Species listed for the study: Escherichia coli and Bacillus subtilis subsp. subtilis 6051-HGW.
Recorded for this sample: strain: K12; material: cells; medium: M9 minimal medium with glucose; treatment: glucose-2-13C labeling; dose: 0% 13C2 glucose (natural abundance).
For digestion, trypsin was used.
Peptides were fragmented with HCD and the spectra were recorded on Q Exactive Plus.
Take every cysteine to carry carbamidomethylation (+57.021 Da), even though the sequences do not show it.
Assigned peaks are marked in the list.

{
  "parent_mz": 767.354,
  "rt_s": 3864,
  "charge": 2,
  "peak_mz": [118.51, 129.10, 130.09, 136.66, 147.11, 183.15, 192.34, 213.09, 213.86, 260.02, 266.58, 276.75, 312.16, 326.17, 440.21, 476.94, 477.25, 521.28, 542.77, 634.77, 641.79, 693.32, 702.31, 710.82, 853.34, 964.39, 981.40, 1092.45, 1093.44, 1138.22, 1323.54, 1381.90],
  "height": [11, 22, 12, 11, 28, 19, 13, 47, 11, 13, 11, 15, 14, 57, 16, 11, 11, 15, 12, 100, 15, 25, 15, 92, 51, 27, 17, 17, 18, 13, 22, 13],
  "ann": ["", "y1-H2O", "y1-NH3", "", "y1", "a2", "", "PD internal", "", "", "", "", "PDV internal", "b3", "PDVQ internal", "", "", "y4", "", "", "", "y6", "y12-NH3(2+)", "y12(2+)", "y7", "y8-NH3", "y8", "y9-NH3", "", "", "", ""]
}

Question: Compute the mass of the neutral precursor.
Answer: It comes to 1532.693 Da, via (m/z − 1.00728) × 2.

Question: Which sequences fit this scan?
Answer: LPDVQQCGDCTLK [very high, 99%]